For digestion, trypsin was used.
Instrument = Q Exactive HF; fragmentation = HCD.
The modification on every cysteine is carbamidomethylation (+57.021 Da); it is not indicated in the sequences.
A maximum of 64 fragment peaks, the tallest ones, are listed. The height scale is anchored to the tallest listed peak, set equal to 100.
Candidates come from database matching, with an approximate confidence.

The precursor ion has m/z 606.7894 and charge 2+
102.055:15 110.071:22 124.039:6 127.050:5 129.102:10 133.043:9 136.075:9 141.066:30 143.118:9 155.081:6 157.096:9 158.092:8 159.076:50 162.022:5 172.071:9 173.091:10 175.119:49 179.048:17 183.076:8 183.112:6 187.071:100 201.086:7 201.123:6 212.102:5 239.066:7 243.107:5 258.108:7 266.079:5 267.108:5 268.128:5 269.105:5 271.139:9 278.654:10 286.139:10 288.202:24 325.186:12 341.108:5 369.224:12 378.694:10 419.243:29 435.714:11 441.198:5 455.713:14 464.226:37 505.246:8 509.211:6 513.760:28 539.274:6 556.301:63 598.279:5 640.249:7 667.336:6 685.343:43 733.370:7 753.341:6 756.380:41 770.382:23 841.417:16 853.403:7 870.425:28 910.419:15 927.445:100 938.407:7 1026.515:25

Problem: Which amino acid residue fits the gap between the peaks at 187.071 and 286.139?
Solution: That is a gap of 99.068, so it matches valine (V) (residue mass 99.068).

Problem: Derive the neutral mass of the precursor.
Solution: A neutral mass of 1211.564 Da follows from (m/z − 1.00728) × 2.

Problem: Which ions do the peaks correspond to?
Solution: imm E at 102.055; imm H at 110.071; internal-VG-CO at 129.102; internal-VG at 157.096; y1-NH3 at 158.092; a2 at 159.076; internal-GN at 172.071; internal-AE-CO at 173.091; y1 at 175.119; internal-AE-H2O at 183.076; b2 at 187.071; internal-AE at 201.086; internal-GNA at 243.107; internal-EH at 267.108; b3-H2O at 268.128; internal-HM at 269.105; internal-VGN at 271.139; b3 at 286.139; y2 at 288.202; y6++ at 378.694; y3 at 419.243; y7++ at 435.714; y8-NH3++ at 455.713; y8++ at 464.226; y9-NH3++ at 505.246; y9++ at 513.760; y4-NH3 at 539.274; y4 at 556.301; prec-NH3++ at 598.279; b7-NH3 at 640.249; y5-H2O at 667.336; y5 at 685.343; y6 at 756.380; y7-NH3 at 853.403; y7 at 870.425; y8-NH3 at 910.419; y8 at 927.445; y9 at 1026.515

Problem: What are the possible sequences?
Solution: GEVGNAEHMLR [99%]

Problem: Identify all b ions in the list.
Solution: b2 and b3.

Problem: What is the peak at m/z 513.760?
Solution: The identity of the m/z 513.760 peak is y9++: the last 9 residues (VGNAEHMLR), charge 2+.

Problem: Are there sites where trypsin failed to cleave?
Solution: None.